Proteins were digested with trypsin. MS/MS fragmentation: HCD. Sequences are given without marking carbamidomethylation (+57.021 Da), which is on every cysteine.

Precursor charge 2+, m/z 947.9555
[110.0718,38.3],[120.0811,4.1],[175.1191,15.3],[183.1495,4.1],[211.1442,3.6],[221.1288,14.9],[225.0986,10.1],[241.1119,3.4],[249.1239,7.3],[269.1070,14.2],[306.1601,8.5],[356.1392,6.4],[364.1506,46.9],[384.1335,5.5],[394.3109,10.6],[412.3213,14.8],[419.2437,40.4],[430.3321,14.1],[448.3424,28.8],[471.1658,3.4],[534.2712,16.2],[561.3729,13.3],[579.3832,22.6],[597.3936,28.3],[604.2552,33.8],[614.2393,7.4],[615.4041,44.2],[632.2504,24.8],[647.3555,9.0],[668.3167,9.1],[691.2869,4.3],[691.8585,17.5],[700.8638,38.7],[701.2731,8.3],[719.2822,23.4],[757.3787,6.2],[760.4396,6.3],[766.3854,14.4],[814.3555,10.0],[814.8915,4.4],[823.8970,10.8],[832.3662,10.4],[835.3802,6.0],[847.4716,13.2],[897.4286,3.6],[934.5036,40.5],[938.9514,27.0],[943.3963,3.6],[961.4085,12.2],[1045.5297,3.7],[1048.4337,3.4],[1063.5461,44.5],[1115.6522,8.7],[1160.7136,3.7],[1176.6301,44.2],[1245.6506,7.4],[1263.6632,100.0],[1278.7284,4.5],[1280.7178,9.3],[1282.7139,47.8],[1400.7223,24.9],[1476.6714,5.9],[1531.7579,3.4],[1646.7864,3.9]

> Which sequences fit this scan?
TFDMHSLESSLIDIMR (prob. 99%)

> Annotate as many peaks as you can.
110.0718 immonium H; 120.0811 immonium F; 175.1191 y(1); 221.1288 a(2); 225.0986 internal HS; 241.1119 internal MH-CO; 249.1239 b(2); 269.1070 internal MH; 306.1601 y(2); 356.1392 internal MHS; 364.1506 b(3); 384.1335 internal DMH; 419.2437 y(3); 471.1658 internal DMHS; 534.2712 y(4); 604.2552 a(5); 614.2393 b(5)-H2O; 632.2504 b(5); 647.3555 y(5); 691.2869 a(6); 691.8585 y(12)-H2O^2; 700.8638 y(12)^2; 701.2731 b(6)-H2O; 719.2822 b(6); 757.3787 y(13)-H2O^2; 760.4396 y(6); 766.3854 y(13)^2; 814.3555 b(7)-H2O; 814.8915 y(14)-H2O^2; 823.8970 y(14)^2; 832.3662 b(7); 847.4716 y(7); 897.4286 y(15)^2; 934.5036 y(8); 938.9514 parent-H2O^2; 943.3963 b(8)-H2O; 961.4085 b(8); 1045.5297 y(9)-H2O; 1048.4337 b(9); 1063.5461 y(9); 1176.6301 y(10); 1245.6506 y(11)-H2O; 1263.6632 y(11); 1400.7223 y(12); 1476.6714 b(13); 1531.7579 y(13); 1646.7864 y(14)